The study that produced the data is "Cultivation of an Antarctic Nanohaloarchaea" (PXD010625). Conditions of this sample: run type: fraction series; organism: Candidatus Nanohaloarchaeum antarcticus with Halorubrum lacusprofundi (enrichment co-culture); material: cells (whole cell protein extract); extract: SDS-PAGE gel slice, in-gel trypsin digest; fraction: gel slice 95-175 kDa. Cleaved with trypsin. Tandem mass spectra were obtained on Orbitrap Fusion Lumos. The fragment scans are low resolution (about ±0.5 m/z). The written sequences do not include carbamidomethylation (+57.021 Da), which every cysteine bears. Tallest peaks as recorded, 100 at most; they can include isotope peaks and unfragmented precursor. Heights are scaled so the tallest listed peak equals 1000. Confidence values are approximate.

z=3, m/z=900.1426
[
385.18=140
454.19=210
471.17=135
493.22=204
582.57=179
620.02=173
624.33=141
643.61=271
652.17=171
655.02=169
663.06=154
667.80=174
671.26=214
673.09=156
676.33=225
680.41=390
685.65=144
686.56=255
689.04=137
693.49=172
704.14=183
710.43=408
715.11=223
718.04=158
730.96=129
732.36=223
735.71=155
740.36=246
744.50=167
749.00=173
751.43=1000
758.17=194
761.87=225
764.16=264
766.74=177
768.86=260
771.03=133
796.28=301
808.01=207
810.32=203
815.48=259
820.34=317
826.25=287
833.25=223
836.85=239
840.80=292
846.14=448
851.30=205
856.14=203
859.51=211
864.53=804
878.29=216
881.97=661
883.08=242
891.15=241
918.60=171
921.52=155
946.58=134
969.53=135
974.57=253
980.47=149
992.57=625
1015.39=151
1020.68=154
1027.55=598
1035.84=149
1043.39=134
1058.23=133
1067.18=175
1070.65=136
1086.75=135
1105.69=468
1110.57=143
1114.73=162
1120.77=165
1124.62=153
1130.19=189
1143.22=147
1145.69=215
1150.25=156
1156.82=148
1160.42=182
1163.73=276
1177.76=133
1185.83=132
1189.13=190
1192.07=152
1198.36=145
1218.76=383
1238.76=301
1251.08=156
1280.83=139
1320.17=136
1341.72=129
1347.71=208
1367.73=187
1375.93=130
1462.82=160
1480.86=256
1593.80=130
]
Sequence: DAMPEKILEPNLEILQIAYDQVR, probability 0.90
Mods: none | Elemental formula: C120H196N30O38S | Calculated monoisotopic mass: 2697.4048 Da | Precursor error: +0.5 ppm | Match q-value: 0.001
Fragment annotation: 680.41 [y5], 751.43 [y6 +A], 864.53 [y7 +I], 992.57 [y8 +Q], 1105.69 [y9 +L], 1218.76 [y10 +I], 1347.71 [y11 +E], 730.96 [y12++ +L], 1027.55 [b9], 1124.62 [b10 +P], 1238.76 [b11 +N], 620.02 [b11++], 676.33 [b12++ +L], 1480.86 [b13 +E], 1593.80 [b14 +I], 1462.82 [b13-H2O], 974.57 [b17++ or y8-H2O]